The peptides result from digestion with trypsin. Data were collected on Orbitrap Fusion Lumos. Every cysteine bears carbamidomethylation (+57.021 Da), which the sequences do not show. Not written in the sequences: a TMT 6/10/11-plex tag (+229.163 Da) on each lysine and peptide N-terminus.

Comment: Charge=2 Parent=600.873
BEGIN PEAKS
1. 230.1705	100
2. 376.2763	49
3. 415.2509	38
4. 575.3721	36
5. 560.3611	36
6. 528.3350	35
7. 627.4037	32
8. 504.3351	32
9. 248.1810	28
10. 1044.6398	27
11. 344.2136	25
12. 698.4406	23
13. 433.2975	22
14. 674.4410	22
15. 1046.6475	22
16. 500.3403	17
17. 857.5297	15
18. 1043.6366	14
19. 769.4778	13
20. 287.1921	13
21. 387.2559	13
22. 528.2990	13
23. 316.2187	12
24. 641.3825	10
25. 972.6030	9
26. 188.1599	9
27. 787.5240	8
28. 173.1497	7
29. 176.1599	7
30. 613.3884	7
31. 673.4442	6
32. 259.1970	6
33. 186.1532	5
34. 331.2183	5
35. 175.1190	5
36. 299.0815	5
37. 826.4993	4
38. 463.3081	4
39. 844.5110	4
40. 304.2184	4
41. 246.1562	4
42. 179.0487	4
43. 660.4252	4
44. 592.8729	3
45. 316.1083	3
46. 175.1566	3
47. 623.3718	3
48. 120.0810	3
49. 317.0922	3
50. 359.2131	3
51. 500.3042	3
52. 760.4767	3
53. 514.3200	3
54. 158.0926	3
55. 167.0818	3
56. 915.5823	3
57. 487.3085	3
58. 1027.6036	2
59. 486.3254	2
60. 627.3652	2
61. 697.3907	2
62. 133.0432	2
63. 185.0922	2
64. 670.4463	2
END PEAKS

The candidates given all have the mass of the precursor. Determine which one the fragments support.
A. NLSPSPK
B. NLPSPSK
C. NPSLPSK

C, that is, NPSLPSK. b and y ions with a match: 5 for A, 6 for B and 9 for C.

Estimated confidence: 99%
Annotated peaks: 230.17 -> cleaved tag, 316.22 -> a1, 344.21 -> b1, 376.28 -> y1, 463.31 -> y2, 500.30 -> a3, 528.30 -> b3, 560.36 -> y3, 613.39 -> a4, 623.37 -> b4-H2O, 641.38 -> b4, 673.44 -> y4, 760.48 -> y5, 857.53 -> y6
Another precursor seems to contribute: GQLVAAGK, charge 2, m/z 601.39; its peaks: 415.25 -> b2, 433.30 -> y2, 504.34 -> y3, 528.34 -> b3, 575.37 -> y4, 627.40 -> b4, 674.44 -> y5, 698.44 -> b5, 769.48 -> b6, 787.52 -> y6, 826.50 -> b7, 915.58 -> y7